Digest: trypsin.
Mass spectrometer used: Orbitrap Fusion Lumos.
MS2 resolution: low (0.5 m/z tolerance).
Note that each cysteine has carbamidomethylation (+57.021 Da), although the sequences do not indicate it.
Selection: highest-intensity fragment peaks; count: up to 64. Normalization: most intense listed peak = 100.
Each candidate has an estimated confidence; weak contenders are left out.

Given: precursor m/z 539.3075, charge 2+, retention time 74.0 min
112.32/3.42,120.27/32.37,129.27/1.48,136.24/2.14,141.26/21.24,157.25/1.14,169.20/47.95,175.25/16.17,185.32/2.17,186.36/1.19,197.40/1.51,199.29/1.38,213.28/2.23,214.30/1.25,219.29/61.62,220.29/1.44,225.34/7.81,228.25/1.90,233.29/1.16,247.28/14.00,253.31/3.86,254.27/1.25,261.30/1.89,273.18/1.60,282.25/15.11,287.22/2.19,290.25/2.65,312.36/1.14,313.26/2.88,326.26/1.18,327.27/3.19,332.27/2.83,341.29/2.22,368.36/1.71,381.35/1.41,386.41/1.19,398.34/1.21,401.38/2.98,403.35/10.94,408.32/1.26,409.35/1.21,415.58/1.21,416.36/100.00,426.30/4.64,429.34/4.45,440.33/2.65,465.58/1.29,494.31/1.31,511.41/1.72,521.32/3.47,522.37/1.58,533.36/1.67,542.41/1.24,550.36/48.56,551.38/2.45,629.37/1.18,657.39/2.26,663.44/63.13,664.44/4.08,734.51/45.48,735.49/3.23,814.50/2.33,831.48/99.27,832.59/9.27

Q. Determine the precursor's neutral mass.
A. Evaluating 2 × (m/z − 1.00728) gives 1076.600 Da.

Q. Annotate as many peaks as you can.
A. y1 at 175.25, y2 at 290.25, y3 at 403.35, y4 at 550.36, y5 at 663.44, y5++ at 332.27, y6 at 734.51, y7 at 831.48, y7++ at 416.36, b2 at 247.28, y7-NH3 at 814.50, b3-NH3 at 327.27, b6-H2O at 657.39, a2 at 219.29, y4 iso1 at 551.38, y5 iso1 at 664.44, y6 iso1 at 735.49, y7 iso1 at 832.59

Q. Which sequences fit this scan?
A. FVPAIFLDR, probability 0.99

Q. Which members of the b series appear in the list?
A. b2.

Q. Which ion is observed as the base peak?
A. m/z 416.36 is y7++: the last 7 residues (PAIFLDR), charge 2+.

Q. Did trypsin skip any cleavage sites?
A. It has none.